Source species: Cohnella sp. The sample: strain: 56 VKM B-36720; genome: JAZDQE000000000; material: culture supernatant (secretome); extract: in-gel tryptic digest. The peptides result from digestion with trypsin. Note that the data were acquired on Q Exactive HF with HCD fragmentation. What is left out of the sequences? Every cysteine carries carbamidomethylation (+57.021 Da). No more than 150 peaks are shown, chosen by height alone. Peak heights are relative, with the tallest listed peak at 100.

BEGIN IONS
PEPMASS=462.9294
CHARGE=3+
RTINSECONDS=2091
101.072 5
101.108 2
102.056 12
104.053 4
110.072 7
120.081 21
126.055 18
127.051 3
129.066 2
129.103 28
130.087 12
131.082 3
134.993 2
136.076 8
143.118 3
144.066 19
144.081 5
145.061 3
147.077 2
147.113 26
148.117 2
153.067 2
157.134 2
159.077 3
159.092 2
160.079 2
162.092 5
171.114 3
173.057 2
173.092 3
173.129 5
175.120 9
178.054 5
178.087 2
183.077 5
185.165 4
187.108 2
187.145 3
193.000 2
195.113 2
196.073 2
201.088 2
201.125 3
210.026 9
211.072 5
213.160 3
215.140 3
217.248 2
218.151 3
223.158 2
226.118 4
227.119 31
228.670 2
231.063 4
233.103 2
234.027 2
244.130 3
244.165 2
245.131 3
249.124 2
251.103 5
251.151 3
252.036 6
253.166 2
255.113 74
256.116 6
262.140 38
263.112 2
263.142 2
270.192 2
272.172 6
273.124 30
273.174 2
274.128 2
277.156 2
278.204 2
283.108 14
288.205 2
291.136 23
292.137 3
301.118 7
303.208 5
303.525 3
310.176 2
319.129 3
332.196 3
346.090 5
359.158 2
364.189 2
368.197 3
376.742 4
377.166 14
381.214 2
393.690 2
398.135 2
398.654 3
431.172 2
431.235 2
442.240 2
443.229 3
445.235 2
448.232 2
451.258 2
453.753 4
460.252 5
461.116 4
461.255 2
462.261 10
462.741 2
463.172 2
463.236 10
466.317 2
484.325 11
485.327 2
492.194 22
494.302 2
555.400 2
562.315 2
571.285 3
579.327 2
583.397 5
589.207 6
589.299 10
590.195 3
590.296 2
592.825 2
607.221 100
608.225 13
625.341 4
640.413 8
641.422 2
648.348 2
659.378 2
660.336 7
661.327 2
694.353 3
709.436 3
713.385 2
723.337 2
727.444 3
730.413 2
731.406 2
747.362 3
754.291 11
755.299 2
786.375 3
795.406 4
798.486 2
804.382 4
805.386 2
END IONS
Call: IRITVGSAEQNAK
Probability correct: 90%
Mods: none
Matched intensity: 20%
Cleavages seen: 10 of 12
Observed mass: 1385.766 Da
Peak annotations: 101.072 = immonium Q, 101.108 = immonium K, 102.056 = immonium E, 129.103 = y1-H2O+, 130.087 = y1-NH3+, 147.113 = y1+, 148.117 = y1+ isotope, 201.125 = y2-NH3+, 218.151 = y2+, 253.166 = b2-NH3+, 270.192 = b2+, 332.196 = y3+, 393.690 = y8-H2O++, 442.240 = y4-H2O+, 443.229 = y4-NH3+, 460.252 = y4+, 461.255 = y4+ isotope, 466.317 = b4-H2O+, 484.325 = b4+, 485.327 = b4+ isotope, 555.400 = a5+, 571.285 = y5-H2O+, 583.397 = b5+, 589.299 = y5+, 640.413 = b6+, 641.422 = b6+ isotope, 660.336 = y6+, 709.436 = b7-H2O+, 727.444 = b7+, 747.362 = y7+, 786.375 = y8-H2O+, 798.486 = b8+, 804.382 = y8+, 805.386 = y8+ isotope